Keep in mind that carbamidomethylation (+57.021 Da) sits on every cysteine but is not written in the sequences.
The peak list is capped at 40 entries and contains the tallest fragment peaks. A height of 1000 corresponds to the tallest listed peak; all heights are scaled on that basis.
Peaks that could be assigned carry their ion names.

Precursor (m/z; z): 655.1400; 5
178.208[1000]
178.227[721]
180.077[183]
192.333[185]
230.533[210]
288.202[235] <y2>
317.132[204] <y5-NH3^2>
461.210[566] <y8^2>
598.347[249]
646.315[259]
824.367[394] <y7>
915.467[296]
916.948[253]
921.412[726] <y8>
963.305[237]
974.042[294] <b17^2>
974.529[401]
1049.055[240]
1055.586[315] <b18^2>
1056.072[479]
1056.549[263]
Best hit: VGTYQLAIVAK(gg)HHGIPFYVAAPSSSCDLR (0.60)

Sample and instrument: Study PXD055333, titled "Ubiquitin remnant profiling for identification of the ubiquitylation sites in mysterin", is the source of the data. Sample from Homo sapiens. Experimental condition: strain: HEK293T; material: cells; genotype: mysterin RZ finger mutant (H4509A) overexpression; extract: K-ε-GG ubiquitin remnant peptide enrichment. Enzyme used for proteolysis: trypsin. Acquired on Orbitrap Fusion Lumos with HCD.